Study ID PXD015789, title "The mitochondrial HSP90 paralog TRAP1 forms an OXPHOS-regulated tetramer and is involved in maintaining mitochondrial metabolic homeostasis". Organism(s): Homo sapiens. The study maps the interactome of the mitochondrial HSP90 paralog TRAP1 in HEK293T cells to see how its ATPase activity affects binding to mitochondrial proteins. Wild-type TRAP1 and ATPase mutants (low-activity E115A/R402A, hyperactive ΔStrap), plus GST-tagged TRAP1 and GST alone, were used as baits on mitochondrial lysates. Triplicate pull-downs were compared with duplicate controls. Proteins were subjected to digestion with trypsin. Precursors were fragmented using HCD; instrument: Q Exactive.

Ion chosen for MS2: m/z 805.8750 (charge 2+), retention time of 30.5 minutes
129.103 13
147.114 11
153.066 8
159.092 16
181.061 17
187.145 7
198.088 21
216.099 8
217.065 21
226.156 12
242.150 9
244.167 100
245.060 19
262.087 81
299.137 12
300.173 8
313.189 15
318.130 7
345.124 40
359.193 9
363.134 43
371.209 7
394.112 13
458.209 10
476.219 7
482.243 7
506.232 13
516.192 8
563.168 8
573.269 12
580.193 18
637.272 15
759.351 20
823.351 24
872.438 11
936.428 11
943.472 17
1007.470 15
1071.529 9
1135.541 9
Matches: {"M[Oxidation]NTLQAIWMM[Oxidation]DPK": "95%"}
Mods: oxidation on M1 and oxidation on M10
Elemental formula: C69H111N17O21S3
Calculated monoisotopic mass: 1609.7303 Da
Bonds covered: 11 of 12
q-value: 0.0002
From protein: Heat shock protein 75 kDa, mitochondrial (TRAP1, Q12931)
Location: 292-304
Taxon: Homo sapiens
Order taken from the database: M1-N2
Peak assignments: 129.103 [y1-H2O]; 147.114 [y1]; 159.092 [Imm-W]; 198.088 [b2-CH4SO]; 216.099 [int(NT)]; 226.156 [y2-H2O]; 242.150 [int(LQ)]; 244.167 [y2]; 245.060 [b2-NH3]; 262.087 [b2]; 299.137 [b3-CH4SO]; 300.173 [int(IW)]; 313.189 [int(LQA)]; 318.130 [int(WM)]; 345.124 [b3-H2O]; 359.193 [y3]; 363.134 [b3]; 371.209 [int(AIW)]; 394.112 [int(MM[Oxidation]D)]; 458.209 [b4-H2O]; 476.219 [b4]; 506.232 [y4]; 573.269 [y5-CH4SO]; 580.193 [int(WMM[Oxidation]D)]; 637.272 [y5]; 759.351 [y6-CH4SO]; 823.351 [y6]; 872.438 [y7-CH4SO]; 936.428 [y7]; 943.472 [y8-CH4SO]; 1007.470 [y8]; 1071.529 [y9-CH4SO]; 1135.541 [y9]